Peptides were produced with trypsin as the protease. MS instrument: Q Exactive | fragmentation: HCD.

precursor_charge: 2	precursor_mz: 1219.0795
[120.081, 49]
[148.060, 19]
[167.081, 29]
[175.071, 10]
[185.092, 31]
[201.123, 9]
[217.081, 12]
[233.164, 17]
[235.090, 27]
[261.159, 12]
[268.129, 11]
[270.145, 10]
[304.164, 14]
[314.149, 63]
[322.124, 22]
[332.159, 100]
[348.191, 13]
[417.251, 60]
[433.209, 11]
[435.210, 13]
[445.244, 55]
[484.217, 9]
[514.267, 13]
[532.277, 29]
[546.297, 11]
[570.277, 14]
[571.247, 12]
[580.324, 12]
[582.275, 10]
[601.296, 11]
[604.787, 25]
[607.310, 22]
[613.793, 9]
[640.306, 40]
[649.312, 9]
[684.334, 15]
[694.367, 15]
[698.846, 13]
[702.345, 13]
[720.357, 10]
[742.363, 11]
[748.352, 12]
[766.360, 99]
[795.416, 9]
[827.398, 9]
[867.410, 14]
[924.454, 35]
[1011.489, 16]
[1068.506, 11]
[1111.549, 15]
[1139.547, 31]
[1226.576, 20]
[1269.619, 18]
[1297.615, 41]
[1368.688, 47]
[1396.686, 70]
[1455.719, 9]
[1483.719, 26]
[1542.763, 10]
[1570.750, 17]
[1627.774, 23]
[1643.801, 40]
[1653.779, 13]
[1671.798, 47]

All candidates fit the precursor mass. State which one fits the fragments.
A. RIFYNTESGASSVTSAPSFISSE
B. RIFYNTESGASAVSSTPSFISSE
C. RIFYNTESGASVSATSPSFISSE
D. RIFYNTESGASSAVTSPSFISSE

B, peptide RIFYNTESGASAVSSTPSFISSE.

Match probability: 0.99
Peaks accounted for:
m/z 148.060: y1 +E
m/z 235.090: y2 +S
m/z 322.124: y3 +S
m/z 435.210: y4 +I
m/z 582.275: y5 +F
m/z 766.360: y7 +PS
m/z 867.410: y8 +T
m/z 580.324: b4
m/z 694.367: b5 +N
m/z 795.416: b6 +T
m/z 924.454: b7 +E
m/z 1011.489: b8 +S
m/z 1068.506: b9 +G
m/z 1139.547: b10 +A
m/z 1226.576: b11 +S
m/z 613.793: b11++
m/z 1297.615: b12 +A
m/z 649.312: b12++
m/z 1396.686: b13 +V
m/z 698.846: b13++
m/z 1483.719: b14 +S
m/z 742.363: b14++
m/z 1570.750: b15 +S
m/z 1671.798: b16 +T
m/z 217.081: y2-H2O
m/z 748.352: y7-H2O
m/z 604.787: b11-H2O++
m/z 640.306: b12-H2O++
m/z 1653.779: b16-H2O
m/z 827.398: b16-H2O++
m/z 1111.549: a10
m/z 1269.619: a12
m/z 1368.688: a13
m/z 1455.719: a14
m/z 1542.763: a15
m/z 1643.801: a16
m/z 167.081: internal PS-H2O
m/z 175.071: internal SS
m/z 185.092: internal PS
m/z 201.123: internal IS
m/z 233.164: internal IF-CO
m/z 261.159: internal IF
m/z 314.149: internal PSF-H2O
m/z 332.159: internal PSF
m/z 348.191: internal SFI
m/z 433.209: internal TPSF
m/z 445.244: internal PSFI
m/z 532.277: internal PSFIS
m/z 120.081: immonium F